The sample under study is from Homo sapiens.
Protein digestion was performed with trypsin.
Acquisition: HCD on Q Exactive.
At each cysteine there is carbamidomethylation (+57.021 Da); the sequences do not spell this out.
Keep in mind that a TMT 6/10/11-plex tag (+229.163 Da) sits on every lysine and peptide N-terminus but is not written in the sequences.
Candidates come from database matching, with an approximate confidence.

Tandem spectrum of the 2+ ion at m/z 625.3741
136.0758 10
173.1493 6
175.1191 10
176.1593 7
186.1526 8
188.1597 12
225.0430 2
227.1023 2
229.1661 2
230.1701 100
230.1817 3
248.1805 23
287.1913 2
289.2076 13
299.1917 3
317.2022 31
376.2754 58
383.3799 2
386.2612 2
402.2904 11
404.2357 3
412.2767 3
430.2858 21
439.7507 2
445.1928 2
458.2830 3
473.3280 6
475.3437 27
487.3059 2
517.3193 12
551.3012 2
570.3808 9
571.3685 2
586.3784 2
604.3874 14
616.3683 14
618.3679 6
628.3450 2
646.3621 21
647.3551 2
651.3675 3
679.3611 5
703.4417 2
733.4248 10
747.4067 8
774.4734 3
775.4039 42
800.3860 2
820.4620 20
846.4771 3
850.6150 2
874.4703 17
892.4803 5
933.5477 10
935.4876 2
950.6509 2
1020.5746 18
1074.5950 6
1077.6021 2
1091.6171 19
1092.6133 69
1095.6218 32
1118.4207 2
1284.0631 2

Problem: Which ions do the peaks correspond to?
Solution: 376.28: y1 +K | 475.34: y2 +V | 604.39: y3 +E | 733.42: y4 +E | 820.46: y5 +S | 933.55: y6 +L | 317.20: b1 +S | 430.29: b2 +L | 517.32: b3 +S | 646.36: b4 +E | 775.40: b5 +E | 874.47: b6 +V | 586.38: y3-18 | 412.28: b2-18 | 628.35: b4-18 | 289.21: a1 | 402.29: a2 | 618.37: a4 | 747.41: a5 | 846.48: a6 | 616.37: prec-18^2 | 445.19: int. SEEV | 230.17: whole tag

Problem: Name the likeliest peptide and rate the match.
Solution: SLSEEVK (very high)

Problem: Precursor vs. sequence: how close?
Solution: Expected m/z 625.3738; deviation +0.4 ppm.

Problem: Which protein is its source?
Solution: Methylmalonyl-CoA epimerase, mitochondrial (MCEE, Q96PE7), residues 144 to 150.